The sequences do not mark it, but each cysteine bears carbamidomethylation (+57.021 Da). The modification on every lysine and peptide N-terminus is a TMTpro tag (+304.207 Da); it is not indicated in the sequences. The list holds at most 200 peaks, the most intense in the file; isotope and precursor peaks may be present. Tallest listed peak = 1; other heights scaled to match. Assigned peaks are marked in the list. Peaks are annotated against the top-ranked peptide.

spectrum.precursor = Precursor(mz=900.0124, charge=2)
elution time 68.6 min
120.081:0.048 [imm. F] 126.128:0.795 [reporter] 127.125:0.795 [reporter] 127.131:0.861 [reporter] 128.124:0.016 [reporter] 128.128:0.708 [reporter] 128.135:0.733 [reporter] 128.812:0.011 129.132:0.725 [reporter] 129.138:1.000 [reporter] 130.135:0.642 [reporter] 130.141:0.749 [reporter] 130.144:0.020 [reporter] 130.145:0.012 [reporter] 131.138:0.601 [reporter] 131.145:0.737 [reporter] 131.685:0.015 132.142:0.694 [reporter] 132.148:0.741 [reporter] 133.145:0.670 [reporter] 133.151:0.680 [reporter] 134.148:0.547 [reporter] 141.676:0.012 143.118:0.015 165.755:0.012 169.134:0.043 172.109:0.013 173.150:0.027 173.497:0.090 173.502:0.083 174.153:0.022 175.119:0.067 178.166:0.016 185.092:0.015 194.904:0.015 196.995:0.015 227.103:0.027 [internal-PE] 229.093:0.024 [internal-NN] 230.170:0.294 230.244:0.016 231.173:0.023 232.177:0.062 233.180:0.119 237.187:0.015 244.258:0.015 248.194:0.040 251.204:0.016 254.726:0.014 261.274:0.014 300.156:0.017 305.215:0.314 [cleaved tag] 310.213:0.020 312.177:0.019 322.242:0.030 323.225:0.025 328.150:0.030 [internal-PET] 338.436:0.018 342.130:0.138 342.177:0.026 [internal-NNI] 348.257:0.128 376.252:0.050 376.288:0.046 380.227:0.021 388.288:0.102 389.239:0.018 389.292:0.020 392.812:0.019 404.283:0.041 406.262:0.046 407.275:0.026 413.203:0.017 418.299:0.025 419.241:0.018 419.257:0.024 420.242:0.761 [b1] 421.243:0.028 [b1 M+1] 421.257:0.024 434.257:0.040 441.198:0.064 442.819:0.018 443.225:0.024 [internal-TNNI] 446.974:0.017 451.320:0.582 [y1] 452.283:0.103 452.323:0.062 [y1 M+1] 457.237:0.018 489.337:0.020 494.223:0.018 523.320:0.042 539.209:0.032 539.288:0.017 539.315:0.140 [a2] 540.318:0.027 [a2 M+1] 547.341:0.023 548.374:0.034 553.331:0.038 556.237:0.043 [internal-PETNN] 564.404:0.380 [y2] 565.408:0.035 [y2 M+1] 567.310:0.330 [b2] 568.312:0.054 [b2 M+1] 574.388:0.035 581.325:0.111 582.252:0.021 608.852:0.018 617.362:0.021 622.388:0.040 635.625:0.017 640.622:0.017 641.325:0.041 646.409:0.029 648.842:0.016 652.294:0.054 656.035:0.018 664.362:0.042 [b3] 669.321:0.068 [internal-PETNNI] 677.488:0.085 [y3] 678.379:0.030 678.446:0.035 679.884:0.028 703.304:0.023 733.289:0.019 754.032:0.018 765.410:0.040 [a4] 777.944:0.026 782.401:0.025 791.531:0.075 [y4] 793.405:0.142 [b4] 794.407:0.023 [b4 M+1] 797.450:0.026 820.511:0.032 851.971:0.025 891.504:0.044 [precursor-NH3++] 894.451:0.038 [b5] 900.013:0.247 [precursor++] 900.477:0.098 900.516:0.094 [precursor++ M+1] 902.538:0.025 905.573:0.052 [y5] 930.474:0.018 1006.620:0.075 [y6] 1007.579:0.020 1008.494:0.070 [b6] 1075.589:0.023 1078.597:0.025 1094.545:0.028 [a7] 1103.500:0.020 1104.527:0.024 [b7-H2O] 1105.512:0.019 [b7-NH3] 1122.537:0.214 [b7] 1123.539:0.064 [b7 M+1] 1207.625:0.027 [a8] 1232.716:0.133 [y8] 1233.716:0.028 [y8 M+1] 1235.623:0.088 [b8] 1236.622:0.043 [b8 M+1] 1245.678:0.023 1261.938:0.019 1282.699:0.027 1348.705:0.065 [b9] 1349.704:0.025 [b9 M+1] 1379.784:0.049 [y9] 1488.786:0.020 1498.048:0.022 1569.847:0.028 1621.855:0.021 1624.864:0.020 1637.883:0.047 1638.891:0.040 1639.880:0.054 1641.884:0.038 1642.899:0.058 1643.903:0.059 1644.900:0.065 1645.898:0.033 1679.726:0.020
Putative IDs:
1. DFPETNNILK	0.99
Mods: only the fixed ones | Monoisotopic mass: 1798.0122 Da | Bond coverage: 9 of 9 | Protein's organism: Rattus norvegicus

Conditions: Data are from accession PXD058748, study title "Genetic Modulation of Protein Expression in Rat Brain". The origin of the sample is Rattus norvegicus. Digested with trypsin. Fragmentation was carried out by HCD, with Orbitrap Fusion as the instrument.